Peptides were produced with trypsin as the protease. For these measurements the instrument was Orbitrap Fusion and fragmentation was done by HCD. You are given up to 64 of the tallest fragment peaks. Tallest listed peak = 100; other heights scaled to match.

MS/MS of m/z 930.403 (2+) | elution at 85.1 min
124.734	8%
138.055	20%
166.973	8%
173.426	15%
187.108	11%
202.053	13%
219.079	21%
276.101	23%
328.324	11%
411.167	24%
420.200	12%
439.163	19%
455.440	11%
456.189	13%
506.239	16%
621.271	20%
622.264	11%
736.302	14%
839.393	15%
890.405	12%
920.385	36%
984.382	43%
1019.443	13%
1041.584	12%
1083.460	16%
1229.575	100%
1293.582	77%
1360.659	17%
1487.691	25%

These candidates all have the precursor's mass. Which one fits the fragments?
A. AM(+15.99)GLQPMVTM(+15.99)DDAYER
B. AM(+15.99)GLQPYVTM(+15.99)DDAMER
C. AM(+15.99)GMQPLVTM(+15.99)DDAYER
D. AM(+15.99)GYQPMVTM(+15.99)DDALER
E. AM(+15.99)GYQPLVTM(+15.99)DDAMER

E

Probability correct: 99%
What each peak is:
506.239 y4
621.271 y5 +D
736.302 y6 +D
984.382 y8 +TM(+15.99)
1083.460 y9 +V
1293.582 y11 +PL
219.079 b2 +AM(+15.99)
276.101 b3 +G
439.163 b4 +Y
1019.443 y9-CH4SO
411.167 a4